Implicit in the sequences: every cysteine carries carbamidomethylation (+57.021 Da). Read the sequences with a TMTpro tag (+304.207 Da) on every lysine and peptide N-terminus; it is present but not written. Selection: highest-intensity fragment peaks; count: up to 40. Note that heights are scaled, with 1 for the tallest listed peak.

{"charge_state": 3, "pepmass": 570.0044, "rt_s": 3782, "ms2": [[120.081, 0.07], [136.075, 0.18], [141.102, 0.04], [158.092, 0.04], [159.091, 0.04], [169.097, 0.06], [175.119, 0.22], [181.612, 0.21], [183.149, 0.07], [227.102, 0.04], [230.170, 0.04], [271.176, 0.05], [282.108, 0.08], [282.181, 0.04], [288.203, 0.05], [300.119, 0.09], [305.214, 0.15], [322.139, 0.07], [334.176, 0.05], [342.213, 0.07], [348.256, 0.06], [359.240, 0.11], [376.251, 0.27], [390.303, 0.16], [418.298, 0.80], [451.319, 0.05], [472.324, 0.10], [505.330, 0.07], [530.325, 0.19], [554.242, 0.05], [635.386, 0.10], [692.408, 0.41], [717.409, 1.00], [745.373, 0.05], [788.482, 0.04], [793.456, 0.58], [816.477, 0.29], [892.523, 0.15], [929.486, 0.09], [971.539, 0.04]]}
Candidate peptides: {"LPSDVVTGYLALR": "confident"}
Mods: only the fixed ones; Elemental formula: C72[13C]7H131N17[15N]2O22; Calculated monoisotopic mass: 1706.9892 Da; Precursor mass error: +1.3 ppm; Cleavages seen: 10 of 12; From protein: INO80 complex subunit C (INO80C, Q6PI98); Position in protein: 173-185; Protein's organism: Homo sapiens; Residues the ladder does not order: P2-D4
Interpreted peaks: 136.075 imm. Y | 158.092 y1-NH3 | 175.119 y1 | 271.176 y2-NH3 | 282.108 internal-PSD-H2O | 288.203 y2 | 300.119 internal-PSD | 305.214 whole tag | 322.139 internal-TGY | 334.176 internal-GYL | 342.213 y3-NH3 | 359.240 y3 | 390.303 a1 | 418.298 b1 | 472.324 y4 | 635.386 y5 | 692.408 y6 | 717.409 b4 | 788.482 a5 | 793.456 y7 | 816.477 b5 | 892.523 y8

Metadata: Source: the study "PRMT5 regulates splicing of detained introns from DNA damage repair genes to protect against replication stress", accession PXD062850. The biological source of the sample is Homo sapiens. Urea lysis, reduction and alkylation, chloroform-methanol precipitation, LysC/trypsin digestion, TMT labelling, basic pH reversed-phase fractionation (96 concatenated to 24, 12 analysed), LC-MS/MS on Orbitrap Eclipse. Recorded for this sample: material: Merkel cell carcinoma cells. enzyme=trypsin. MS2 spectra: HCD, acquired on Orbitrap Eclipse.